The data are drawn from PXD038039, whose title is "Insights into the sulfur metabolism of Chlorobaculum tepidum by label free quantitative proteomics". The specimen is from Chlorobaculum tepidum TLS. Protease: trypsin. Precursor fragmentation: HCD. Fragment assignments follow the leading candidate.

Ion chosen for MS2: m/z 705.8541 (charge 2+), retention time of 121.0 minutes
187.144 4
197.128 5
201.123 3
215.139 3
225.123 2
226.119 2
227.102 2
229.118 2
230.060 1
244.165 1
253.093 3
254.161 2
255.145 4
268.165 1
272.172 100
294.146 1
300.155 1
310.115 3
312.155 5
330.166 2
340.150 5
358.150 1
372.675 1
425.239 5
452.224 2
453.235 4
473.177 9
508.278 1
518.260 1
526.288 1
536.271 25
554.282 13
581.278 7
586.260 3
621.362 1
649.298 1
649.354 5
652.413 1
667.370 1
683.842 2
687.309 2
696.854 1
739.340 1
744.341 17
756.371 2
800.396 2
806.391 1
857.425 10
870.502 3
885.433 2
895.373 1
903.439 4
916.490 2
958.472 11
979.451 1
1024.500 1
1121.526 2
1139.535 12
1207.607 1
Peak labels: y2 272.172 | y5 581.278 | y6 744.341 | y6²⁺ 372.675 | y7 857.425 | y8 958.472 | b2 225.123 | b3 340.150 | b4 453.235 | b5 554.282 | b6 667.370 | b9 1024.500 | b10 1139.535 | y2-H2O 254.161 | y2-NH3 255.145 | b5-H2O 536.271 | b6-H2O 649.354 | b10-H2O 1121.526 | a2 197.128 | a3 312.155 | a4 425.239 | a5 526.288 | parent-H2O²⁺ 696.854 | int LT-CO 187.144 | int ID-CO 201.123 | int LT 215.139 | int ID 229.118 | int HD 253.093 | int GHD 310.115 | int DLT 330.166 | int YGH 358.150 | int YGHD 473.177
Putative peptide: [Gln->pyro-Glu]-QIDLTIYGHDPR
Est. probability: 99%
Runners-up: none found
Modified residues: cyclisation to pyroglutamate on the N-terminus; Calculated mass: 1409.6939 Da; Precursor error: -0.2 ppm; Share of listed intensity explained: 86%; Bonds covered: 8 of 11; Protein: DUF4136 domain-containing protein (CT1157, Q8KD97); Species: Chlorobaculum tepidum; Measured neutral mass: 1409.694 Da